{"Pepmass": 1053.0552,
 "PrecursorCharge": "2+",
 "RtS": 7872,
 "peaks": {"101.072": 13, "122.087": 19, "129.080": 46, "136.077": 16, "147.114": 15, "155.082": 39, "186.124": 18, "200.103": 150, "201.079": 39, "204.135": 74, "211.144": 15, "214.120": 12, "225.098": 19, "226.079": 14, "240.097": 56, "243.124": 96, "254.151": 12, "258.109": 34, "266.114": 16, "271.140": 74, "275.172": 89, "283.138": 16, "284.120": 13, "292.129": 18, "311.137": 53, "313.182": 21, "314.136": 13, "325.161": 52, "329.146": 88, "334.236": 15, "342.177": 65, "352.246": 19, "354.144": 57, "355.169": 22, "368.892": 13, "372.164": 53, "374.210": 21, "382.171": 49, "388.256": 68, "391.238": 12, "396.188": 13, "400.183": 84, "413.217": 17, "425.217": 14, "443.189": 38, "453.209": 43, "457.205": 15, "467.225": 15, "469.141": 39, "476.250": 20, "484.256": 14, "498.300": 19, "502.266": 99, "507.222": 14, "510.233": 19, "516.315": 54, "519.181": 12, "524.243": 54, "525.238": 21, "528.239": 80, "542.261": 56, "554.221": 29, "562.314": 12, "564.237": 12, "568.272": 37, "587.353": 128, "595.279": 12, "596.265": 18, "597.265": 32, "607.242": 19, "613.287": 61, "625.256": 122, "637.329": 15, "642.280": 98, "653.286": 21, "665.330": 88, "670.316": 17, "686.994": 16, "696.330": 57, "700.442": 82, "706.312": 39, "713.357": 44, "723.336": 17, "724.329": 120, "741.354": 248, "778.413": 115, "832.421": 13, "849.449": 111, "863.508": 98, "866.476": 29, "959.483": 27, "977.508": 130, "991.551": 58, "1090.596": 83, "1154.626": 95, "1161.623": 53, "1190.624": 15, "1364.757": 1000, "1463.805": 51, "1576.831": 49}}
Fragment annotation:
  147.114 y1 +K
  204.135 y2 +G
  275.172 y3 +A
  388.256 y4 +L
  516.315 y5 +Q
  587.353 y6 +A
  700.442 y7 +L
  863.508 y8 +Y
  991.551 y9 +Q
  1154.626 y10 +Y
  1364.757 y12 +PL
  200.103 b3 +AGA
  271.140 b4 +A
  400.183 b5 +E
  528.239 b6 +Q
  642.280 b7 +N
  741.354 b8 +V
  186.124 y2-H2O
  382.171 b5-H2O
  510.233 b6-H2O
  625.256 b7-NH3
  723.336 b8-H2O
  724.329 b8-NH3
  101.072 a2
  713.357 a8
  211.144 PL internal
  214.120 NV internal
  240.097 EQ-H2O internal
  258.109 EQ internal
  292.129 YQ internal
  311.137 AEQ-H2O internal
  329.146 AEQ internal
  342.177 QNV internal
  374.210 PLY internal
  443.189 AEQN internal
  476.250 QYLA internal
  502.266 PLYQ internal
  665.330 PLYQY internal
  778.413 PLYQYL internal
  136.077 imm. Y
First choice: AGAAEQNVPLYQYLAQLAGK [very strong, 99%]
Monoisotopic mass: 2104.0953 Da
Explained intensity: 66%
Cleavages seen: 16 of 19
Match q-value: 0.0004
Residues the ladder does not order: A1-A3, P9-L10

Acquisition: Organism: Paramecium tetraurelia. Anti-FLAG M2 agarose immunoprecipitation from whole-cell lysates, glycine or 3xFLAG peptide elution; TCEP reduction, MMTS blocking, trypsin digestion; nanoACQUITY RP-18 nano-LC, 160 min ACN gradient, Q Exactive data-dependent MS/MS. Experimental condition: material: whole-cell extract; time: beginning of sexual cycle (meiosis); medium: WGP medium, then starved; extract: anti-FLAG immunoprecipitate. The protease here was trypsin. Acquisition was done on Q Exactive.